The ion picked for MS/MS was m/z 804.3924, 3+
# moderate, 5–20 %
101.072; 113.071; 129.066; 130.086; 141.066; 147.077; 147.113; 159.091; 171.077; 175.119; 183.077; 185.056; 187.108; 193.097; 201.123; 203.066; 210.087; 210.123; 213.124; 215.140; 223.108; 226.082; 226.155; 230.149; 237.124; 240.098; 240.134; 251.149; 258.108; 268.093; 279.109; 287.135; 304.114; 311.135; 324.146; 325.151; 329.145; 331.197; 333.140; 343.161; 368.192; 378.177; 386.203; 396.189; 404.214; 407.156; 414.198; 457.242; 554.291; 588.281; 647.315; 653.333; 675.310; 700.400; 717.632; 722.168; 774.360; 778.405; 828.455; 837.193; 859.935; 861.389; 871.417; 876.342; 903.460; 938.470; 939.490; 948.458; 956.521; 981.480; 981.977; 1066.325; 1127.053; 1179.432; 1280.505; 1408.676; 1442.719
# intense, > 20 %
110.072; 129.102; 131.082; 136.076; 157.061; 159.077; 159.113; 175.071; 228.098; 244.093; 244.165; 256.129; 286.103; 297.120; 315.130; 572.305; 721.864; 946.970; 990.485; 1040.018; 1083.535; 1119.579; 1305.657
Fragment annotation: 175.119: y_1 +R; 1040.018: y_18 2+; 1083.535: y_19 2+ +S; 1127.053: y_20 2+ +S; 159.077: b_2 +GT; 333.140: b_4 +SS; 141.066: b_2-H2O; 228.098: b_3-H2O; 315.130: b_4-H2O; 131.082: a_2; 101.072: imm(Q); 110.072: imm(H); 159.091: imm(W)
Hits:
1. GTSSTTITGKKCQSWAAM(+15.99)FPHR | likely
2. GTSSTTITGKKCQSWAAMFPH(+15.99)R | long shot
3. GTSSTTITGKKCQSWAAMFP(+15.99)HR | long shot
Observed mass: 2410.155 Da

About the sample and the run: enzyme=trypsin. Fragmentation was carried out by HCD, with Q Exactive HF as the instrument.